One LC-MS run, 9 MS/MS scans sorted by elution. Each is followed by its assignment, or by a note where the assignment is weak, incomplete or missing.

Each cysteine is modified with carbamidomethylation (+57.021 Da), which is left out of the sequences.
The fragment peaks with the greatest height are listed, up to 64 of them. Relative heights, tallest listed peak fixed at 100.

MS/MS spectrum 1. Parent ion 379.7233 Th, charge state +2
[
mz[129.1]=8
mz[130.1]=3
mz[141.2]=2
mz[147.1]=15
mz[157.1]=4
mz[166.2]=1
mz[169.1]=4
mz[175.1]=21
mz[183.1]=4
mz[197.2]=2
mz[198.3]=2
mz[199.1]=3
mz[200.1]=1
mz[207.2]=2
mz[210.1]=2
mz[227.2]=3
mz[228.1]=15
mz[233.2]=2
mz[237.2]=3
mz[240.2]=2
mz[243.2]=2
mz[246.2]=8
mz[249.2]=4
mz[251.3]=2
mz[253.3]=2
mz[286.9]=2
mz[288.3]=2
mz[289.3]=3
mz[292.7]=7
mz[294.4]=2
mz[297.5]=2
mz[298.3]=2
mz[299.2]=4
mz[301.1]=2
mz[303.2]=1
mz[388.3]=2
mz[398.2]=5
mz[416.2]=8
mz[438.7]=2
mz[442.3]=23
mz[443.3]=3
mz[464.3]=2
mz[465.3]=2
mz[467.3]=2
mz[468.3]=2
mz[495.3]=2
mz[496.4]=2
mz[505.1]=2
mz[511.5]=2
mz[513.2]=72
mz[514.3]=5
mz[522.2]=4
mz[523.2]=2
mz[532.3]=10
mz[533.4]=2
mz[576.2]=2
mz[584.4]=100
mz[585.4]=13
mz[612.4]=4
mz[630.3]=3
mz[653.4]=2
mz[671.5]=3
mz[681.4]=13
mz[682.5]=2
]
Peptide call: SSAAVPVK
Assignment confidence: confident
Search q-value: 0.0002
Organism: Bdellovibrio bacteriovorus
Fragment annotation:
mz,ion
129.1,y1-H2O
147.1,a2 or y1
157.1,b2-H2O
175.1,b2
228.1,b3-H2O
299.2,b4-H2O
398.2,b5-H2O
416.2,b5
442.3,y4
443.3,y4 isotope
513.2,y5 or b6
584.4,y6
585.4,y6 isotope
612.4,b7
653.4,y7-H2O
671.5,y7

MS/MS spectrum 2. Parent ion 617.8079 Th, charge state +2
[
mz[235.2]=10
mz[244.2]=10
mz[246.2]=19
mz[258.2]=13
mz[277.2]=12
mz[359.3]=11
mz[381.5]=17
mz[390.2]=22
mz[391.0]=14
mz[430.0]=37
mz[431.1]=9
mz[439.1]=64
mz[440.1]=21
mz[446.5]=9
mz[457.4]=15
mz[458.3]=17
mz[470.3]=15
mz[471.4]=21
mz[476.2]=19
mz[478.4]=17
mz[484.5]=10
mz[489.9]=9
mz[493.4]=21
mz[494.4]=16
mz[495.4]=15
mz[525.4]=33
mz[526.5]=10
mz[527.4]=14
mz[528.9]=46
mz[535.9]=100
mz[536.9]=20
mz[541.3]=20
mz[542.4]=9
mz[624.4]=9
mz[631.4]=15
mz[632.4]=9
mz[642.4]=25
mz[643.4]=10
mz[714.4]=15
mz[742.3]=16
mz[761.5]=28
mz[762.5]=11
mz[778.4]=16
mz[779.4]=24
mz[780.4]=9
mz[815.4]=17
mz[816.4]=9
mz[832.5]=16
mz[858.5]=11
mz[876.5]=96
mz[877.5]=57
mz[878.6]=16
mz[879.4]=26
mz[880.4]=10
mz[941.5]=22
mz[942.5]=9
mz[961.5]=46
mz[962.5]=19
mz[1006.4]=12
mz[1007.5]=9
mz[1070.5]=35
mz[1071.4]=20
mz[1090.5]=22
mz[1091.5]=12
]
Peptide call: MNLPHTAHASR
Assignment confidence: confident
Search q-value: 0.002
Organism: Bdellovibrio bacteriovorus
Fragment annotation:
mz,ion
244.2,y2-H2O
246.2,b2
359.3,b3
430.0,y8-H2O++
439.1,y8++
470.3,y4
541.3,y5
542.4,y5 isotope
624.4,y6-H2O
642.4,y6
643.4,y6 isotope
761.5,y7-H2O
779.4,y7
780.4,y7 isotope
858.5,y8-H2O
876.5,y8
877.5,y8 isotope

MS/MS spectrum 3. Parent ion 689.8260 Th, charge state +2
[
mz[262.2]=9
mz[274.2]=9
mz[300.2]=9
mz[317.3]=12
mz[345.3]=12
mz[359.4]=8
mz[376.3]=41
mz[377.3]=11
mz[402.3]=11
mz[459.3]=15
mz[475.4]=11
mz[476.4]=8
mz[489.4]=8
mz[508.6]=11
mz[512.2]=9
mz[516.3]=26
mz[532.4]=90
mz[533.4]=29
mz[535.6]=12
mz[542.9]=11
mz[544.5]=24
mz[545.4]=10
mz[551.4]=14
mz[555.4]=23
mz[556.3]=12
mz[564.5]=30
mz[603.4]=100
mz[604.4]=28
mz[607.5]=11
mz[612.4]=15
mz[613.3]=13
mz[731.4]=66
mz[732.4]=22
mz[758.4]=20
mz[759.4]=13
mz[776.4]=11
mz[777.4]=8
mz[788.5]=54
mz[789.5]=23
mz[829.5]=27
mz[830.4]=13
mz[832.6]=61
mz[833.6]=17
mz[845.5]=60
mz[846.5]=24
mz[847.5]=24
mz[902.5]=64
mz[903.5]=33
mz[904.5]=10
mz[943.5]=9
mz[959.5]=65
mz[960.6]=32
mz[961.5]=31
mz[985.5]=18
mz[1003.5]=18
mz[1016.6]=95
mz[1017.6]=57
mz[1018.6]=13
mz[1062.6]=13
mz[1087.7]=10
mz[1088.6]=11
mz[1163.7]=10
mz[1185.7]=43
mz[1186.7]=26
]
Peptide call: FGSAGGGGGGAAGVNSR
Assignment confidence: confident
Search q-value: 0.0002
Organism: Bdellovibrio bacteriovorus
Fragment annotation:
mz,ion
262.2,y2
274.2,b3-H2O
345.3,b4-H2O
376.3,y3
377.3,y3 isotope
402.3,b5-H2O
459.3,b6-H2O
475.4,y4
516.3,b7-H2O
532.4,y5
533.4,y5 isotope
544.5,y14++
603.4,y6
604.4,y6 isotope
731.4,y8
732.4,y8 isotope
758.4,b11-H2O
776.4,b11
788.5,y9
789.5,y9 isotope
829.5,b12-H2O
830.4,b12-H2O isotope
845.5,y10
846.5,y10 isotope
902.5,y11
903.5,y11 isotope
959.5,y12
960.6,y12 isotope
985.5,b14-H2O
1003.5,b14
1016.6,y13
1017.6,y13 isotope
1087.7,y14

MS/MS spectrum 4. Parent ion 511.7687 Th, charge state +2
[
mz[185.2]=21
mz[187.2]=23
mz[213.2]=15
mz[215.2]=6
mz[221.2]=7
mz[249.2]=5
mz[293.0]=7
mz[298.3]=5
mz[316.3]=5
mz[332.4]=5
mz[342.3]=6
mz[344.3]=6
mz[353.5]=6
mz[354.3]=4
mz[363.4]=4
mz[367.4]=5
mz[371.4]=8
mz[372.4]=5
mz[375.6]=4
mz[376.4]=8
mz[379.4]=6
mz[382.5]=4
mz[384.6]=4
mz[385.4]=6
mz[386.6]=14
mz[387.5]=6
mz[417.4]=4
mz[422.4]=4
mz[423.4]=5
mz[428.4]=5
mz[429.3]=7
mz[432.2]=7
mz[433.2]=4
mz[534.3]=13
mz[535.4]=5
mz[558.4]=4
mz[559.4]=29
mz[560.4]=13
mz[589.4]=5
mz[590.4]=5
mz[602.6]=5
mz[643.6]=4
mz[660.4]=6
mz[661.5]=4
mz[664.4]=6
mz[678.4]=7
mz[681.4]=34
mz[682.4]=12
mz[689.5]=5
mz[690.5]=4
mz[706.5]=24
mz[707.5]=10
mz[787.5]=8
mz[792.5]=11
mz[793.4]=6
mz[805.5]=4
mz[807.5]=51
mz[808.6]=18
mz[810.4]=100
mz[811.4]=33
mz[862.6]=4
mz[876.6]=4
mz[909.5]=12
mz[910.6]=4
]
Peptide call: IVEFYSHK
Assignment confidence: confident
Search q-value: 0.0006
Organism: Bdellovibrio bacteriovorus
Fragment annotation:
mz,ion
185.2,a2
213.2,b2
342.3,b3
371.4,y3
534.3,y4
535.4,y4 isotope
664.4,y5-NH3
681.4,y5
682.4,y5 isotope
792.5,y6-H2O
810.4,y6
811.4,y6 isotope
876.6,b7
909.5,y7
910.6,y7 isotope

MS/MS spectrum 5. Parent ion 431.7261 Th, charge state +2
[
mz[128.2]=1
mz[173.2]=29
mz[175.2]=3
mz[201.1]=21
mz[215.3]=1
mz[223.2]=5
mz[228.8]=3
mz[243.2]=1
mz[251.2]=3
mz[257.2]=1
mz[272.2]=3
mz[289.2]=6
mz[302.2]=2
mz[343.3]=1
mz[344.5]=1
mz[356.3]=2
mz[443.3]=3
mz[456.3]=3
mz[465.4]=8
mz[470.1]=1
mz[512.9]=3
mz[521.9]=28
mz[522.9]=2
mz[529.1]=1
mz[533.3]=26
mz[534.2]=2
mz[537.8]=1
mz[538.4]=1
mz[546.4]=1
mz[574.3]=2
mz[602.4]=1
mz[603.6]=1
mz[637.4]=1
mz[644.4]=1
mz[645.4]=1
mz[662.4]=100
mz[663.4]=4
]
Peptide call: SIEIMNR
Assignment confidence: confident
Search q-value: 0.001
Fragment annotation:
mz,ion
173.2,a2
175.2,y1
201.1,b2
272.2,y2-NH3
289.2,y2
443.3,b4
533.3,y4
534.2,y4 isotope
662.4,y5
663.4,y5 isotope

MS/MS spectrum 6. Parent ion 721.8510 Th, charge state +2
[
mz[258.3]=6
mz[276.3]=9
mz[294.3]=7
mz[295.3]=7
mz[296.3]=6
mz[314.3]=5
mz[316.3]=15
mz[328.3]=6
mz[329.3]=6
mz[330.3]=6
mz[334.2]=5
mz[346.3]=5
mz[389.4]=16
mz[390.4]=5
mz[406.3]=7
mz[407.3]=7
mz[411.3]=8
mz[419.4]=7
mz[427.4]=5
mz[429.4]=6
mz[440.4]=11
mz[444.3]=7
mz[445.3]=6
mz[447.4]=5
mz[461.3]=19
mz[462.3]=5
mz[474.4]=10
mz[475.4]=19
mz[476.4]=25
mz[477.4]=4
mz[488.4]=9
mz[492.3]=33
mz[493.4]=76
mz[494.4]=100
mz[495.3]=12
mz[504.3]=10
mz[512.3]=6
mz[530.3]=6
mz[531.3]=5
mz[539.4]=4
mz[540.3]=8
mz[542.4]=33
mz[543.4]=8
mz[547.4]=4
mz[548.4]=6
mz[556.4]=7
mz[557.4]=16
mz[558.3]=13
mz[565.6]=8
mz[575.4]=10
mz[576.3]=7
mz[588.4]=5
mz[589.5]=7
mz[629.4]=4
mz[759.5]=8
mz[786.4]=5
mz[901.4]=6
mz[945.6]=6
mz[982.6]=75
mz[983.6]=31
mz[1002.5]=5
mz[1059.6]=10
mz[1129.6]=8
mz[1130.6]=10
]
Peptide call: ANQM[Oxidation]PEVDPNLAK
Assignment confidence: confident
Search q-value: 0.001
Organism: Bdellovibrio bacteriovorus
Fragment annotation:
mz,ion
427.4,y4-H2O
444.3,b4-NH3
445.3,y4
461.3,b4
462.3,b4 isotope
530.3,a5
540.3,b5-H2O
542.4,y5
543.4,y5 isotope
558.3,b5
565.6,y10++
629.4,y11++
786.4,b7
901.4,b8
982.6,y9
983.6,y9 isotope
1129.6,y10

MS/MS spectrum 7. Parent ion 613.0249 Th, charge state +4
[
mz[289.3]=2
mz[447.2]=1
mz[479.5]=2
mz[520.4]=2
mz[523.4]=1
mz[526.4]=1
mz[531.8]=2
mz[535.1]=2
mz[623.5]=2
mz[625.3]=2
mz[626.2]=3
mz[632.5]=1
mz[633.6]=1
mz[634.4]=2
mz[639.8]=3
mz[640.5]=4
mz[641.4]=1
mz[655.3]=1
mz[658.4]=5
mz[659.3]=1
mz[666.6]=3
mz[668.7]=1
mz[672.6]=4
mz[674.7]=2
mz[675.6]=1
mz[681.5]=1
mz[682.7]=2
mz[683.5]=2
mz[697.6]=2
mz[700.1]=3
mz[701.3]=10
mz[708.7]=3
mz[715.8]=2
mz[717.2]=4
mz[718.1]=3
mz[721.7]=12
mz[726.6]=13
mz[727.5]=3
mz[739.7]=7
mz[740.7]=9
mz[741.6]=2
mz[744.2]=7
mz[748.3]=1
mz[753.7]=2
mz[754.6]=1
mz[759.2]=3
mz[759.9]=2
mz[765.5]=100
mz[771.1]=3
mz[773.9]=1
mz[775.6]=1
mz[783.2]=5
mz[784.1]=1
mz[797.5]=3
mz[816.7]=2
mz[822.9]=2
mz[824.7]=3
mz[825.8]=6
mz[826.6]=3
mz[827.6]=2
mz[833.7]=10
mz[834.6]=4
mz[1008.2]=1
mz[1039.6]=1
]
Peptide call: GVMM[Oxidation]VEHGDEVYEGM[Oxidation]IVGEHAK
Assignment confidence: possible
Close rivals: GVM[Oxidation]MVEHGDEVYEGM[Oxidation]IVGEHAK - possible
Organism: Bdellovibrio bacteriovorus
Fragment annotation (first sequence):
mz,ion
479.5,y9++
625.3,y11++
640.5,y6
641.4,y6 isotope
721.7,y19+++
739.7,y13++
765.5,y20+++

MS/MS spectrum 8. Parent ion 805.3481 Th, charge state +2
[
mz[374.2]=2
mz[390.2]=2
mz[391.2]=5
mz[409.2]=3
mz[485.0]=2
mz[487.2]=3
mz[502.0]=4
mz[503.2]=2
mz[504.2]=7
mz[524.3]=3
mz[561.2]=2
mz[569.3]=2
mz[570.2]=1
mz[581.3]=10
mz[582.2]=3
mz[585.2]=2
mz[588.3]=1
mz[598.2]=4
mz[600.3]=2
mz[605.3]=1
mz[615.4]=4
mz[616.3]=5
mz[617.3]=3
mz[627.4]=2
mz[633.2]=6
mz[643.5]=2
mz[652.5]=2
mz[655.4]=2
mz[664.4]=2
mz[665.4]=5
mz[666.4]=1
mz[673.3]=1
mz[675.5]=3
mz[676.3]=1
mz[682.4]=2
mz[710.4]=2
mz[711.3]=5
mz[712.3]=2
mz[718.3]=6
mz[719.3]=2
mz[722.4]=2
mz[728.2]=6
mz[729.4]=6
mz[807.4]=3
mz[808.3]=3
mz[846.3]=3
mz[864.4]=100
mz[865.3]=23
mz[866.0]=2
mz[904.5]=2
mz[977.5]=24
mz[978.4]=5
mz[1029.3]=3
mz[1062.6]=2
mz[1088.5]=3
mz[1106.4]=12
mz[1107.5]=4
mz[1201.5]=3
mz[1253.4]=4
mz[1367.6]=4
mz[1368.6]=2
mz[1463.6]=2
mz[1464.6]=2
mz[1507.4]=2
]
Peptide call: LENM[Oxidation]EIGPEGDMMK
Assignment confidence: confident
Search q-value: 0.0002
Organism: Bdellovibrio bacteriovorus
Fragment annotation:
mz,ion
391.2,y3-H2O
409.2,y3
487.2,b4-NH3
504.2,b4
524.3,y4
581.3,y5
582.2,y5 isotope
615.4,b5-H2O
616.3,b5-NH3
633.2,b5
718.3,a6
728.2,b6-H2O
729.4,b6-NH3
807.4,y7
846.3,y8-H2O
864.4,y8
865.3,y8 isotope
977.5,y9
978.4,y9 isotope
1088.5,y10-H2O
1106.4,y10
1107.5,y10 isotope
1201.5,b11
1253.4,y11
1367.6,y12
1368.6,y12 isotope
1463.6,b13
1464.6,b13 isotope

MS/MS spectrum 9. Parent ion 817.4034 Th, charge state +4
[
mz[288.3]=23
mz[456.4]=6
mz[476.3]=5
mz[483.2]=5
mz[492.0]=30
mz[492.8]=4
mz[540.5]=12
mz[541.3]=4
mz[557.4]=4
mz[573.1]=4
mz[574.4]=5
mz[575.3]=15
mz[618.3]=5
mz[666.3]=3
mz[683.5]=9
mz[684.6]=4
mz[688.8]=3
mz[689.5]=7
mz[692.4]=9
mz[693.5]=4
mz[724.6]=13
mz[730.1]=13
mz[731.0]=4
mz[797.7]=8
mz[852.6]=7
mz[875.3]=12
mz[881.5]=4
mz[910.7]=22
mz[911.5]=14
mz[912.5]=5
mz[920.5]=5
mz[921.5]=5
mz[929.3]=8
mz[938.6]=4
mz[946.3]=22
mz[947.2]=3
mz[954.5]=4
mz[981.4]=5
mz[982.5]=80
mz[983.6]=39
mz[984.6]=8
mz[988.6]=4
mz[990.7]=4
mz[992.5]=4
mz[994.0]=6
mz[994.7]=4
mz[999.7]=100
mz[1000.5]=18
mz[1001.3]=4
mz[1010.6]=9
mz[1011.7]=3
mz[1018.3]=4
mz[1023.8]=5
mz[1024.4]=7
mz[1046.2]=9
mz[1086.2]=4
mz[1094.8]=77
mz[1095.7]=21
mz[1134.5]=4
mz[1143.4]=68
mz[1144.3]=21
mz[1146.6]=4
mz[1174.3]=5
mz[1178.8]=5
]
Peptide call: TPQRPPAYAPPAEAAEGEERLDLDTSTDIR
Assignment confidence: confident
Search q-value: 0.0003
Organism: Bdellovibrio bacteriovorus
Fragment annotation:
mz,ion
288.3,y2
483.2,b4
492.0,b9++
540.5,b10++
692.4,y6
693.5,y6 isotope
724.6,b14++
730.1,y20+++
875.3,y15++
910.7,y16++
920.5,y8
946.3,y17++
982.5,b9
983.6,b9 isotope
1010.6,y18++
1046.2,y19++
1094.8,y20++
1143.4,y21++
1174.3,b22++
1178.8,y22++

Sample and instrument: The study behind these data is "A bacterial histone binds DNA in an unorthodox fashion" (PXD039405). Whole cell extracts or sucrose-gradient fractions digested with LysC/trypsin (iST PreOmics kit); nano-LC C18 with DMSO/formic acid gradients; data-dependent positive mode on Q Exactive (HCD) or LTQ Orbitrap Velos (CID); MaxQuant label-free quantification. Sample details: organism: Bdellovibrio bacteriovorus; material: cells; extract: sucrose gradient top fraction (soluble cytosolic proteins); method: LTQ Orbitrap Velos, CID, 120 min stepped gradient. Digestion protease: trypsin. Precursor fragmentation: CID. Fragment tolerance: 0.5 m/z.